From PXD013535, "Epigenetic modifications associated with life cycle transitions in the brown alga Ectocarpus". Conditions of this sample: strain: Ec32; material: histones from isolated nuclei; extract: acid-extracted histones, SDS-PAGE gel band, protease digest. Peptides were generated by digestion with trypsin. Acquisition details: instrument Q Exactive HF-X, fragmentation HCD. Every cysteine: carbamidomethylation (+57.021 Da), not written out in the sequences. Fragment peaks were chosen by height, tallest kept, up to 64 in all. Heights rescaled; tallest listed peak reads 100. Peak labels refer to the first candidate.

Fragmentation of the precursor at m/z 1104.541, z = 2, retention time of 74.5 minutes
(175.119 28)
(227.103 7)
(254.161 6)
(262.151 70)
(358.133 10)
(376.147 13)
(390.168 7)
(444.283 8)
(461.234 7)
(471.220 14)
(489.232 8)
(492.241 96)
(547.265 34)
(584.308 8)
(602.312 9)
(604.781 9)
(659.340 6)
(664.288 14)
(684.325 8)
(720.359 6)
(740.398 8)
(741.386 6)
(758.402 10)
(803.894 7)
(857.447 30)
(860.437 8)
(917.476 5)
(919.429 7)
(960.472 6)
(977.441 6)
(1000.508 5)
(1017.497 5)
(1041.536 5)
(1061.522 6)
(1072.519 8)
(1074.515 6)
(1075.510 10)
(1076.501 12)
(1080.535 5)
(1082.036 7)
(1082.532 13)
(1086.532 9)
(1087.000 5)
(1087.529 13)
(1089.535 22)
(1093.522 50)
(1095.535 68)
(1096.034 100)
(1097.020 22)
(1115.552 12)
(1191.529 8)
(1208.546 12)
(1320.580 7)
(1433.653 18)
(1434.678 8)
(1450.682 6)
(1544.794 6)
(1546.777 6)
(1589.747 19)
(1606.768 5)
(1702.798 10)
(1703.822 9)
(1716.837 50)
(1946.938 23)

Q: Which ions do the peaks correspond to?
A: 175.12 y1, 262.15 y2, 492.24 y4, 664.29 y6, 1093.52 y10, 547.27 y10^2+, 1208.55 y11, 604.78 y11^2+, 1450.68 y13, 1606.77 y15, 803.89 y15^2+, 860.44 y16^2+, 960.47 y18^2+, 376.15 b4, 489.23 b5, 602.31 b6, 659.34 b7, 758.40 b8, 1115.55 b11, 1544.79 b15, 1716.84 b17, 1946.94 b19, 1017.50 b20^2+, 977.44 y9-NH3, 1075.51 y10-H2O, 1076.50 y10-NH3, 1191.53 y11-NH3, 1320.58 y12-NH3, 1433.65 y13-NH3, 1589.75 y15-NH3, 1702.80 y16-NH3, 358.13 b4-H2O, 471.22 b5-H2O, 584.31 b6-H2O, 740.40 b8-H2O, 741.39 b8-NH3, 461.23 a5, 1095.54 prec-H2O^2+, 1096.03 prec-NH3^2+

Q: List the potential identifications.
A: SSNSILGVLEDVSSRGDTESR
How sure: 0.99

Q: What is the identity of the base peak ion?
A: At m/z 1096.034 the ion is prec-NH3^2+, which denotes the whole peptide after loss of ammonia.

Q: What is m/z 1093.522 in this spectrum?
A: The peak at m/z 1093.522 belongs to y10, i.e. the last 10 residues (VSSRGDTESR), charge 1+.